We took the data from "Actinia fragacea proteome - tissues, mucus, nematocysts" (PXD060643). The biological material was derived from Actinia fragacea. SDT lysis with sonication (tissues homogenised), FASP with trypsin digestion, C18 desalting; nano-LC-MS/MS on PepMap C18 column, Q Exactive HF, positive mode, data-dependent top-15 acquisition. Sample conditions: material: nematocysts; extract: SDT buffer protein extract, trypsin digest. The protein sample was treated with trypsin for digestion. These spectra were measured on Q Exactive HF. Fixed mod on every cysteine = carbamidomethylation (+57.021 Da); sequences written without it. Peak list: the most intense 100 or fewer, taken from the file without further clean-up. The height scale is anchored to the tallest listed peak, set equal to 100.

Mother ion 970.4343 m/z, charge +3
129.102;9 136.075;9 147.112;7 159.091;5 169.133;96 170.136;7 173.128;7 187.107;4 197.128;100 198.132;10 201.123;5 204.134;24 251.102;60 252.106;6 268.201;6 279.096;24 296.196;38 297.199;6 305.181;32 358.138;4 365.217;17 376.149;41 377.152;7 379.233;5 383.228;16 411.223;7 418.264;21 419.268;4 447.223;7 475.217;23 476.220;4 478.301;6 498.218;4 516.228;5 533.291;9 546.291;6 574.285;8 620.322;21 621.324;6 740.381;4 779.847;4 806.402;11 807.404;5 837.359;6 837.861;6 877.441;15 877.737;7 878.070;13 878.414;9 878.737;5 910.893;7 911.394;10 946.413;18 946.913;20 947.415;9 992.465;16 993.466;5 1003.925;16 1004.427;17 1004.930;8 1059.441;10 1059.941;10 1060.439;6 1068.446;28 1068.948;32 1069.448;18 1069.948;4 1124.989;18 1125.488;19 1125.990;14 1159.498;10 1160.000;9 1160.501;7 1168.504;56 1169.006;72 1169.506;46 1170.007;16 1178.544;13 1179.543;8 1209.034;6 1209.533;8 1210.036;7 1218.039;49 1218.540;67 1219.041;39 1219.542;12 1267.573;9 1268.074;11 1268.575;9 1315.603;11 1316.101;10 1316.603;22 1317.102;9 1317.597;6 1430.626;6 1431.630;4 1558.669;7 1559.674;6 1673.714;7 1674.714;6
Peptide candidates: {"DYPVVSIEDAFDQDHWDAWSDLTGK": 0.99}
Intensity explained: 92%
Protein: Enolase (LOC116297526, A0A6P8I1G4)
Protein positions: 333-357
Precursor neutral mass: 2908.281 Da
Order not fixed by the main ion series: D1-Y2
Fragment matches: 147.112 is y1; 204.134 is y2; 305.181 is y3; 418.264 is y4; 533.291 is y5; 620.322 is y6; 806.402 is y7; 877.441 is y8; 992.465 is y9; 1178.544 is y10; 1315.603 is y11; 1430.626 is y12; 779.847 is y13²⁺; 1673.714 is y14; 837.359 is y14²⁺; 910.893 is y15²⁺; 946.413 is y16²⁺; 1003.925 is y17²⁺; 1068.446 is y18²⁺; 1124.989 is y19²⁺; 1168.504 is y20²⁺; 1218.039 is y21²⁺; 1267.573 is y22²⁺; 877.737 is y23³⁺; 279.096 is b2; 376.149 is b3; 475.217 is b4; 574.285 is b5; 129.102 is y1-H2O; 187.107 is y2-NH3; 201.123 is y4-NH3²⁺; 1059.441 is y18-H2O²⁺; 1159.498 is y20-H2O²⁺; 1209.034 is y21-H2O²⁺; 358.138 is b3-H2O; 251.102 is a2; 447.223 is a4; 546.291 is a5; 169.133 is internal PV-CO; 197.128 is internal PV; 296.196 is internal PVV; 383.228 is internal PVVS; 136.075 is immonium Y; 159.091 is immonium W; 170.136 is internal PV-CO M+1; 198.132 is internal PV M+1; 252.106 is a2 M+1; 297.199 is internal PVV M+1; 377.152 is b3 M+1; 419.268 is y4 M+1; 476.220 is b4 M+1; 621.324 is y6 M+1; 807.404 is y7 M+1; 837.861 is y14²⁺ M+1; 878.070 is y23³⁺ M+1; 911.394 is y15²⁺ M+1; 946.913 is y16²⁺ M+1; 947.415 is y16²⁺ M+2; 993.466 is y9 M+1; 1004.427 is y17²⁺ M+1; 1004.930 is y17²⁺ M+2; 1059.941 is y18-H2O²⁺ M+1; 1060.439 is y18-H2O²⁺ M+2; 1068.948 is y18²⁺ M+1; 1069.448 is y18²⁺ M+2; 1069.948 is y18²⁺ M+3; 1125.488 is y19²⁺ M+1; 1125.990 is y19²⁺ M+2; 1160.000 is y20-H2O²⁺ M+1; 1160.501 is y20-H2O²⁺ M+2; 1169.006 is y20²⁺ M+1; 1169.506 is y20²⁺ M+2; 1170.007 is y20²⁺ M+3; 1179.543 is y10 M+1; 1209.533 is y21-H2O²⁺ M+1; 1210.036 is y21-H2O²⁺ M+2; 1218.540 is y21²⁺ M+1; 1219.041 is y21²⁺ M+2; 1219.542 is y21²⁺ M+3; 1268.074 is y22²⁺ M+1; 1268.575 is y22²⁺ M+2; 1431.630 is y12 M+1; 1674.714 is y14 M+1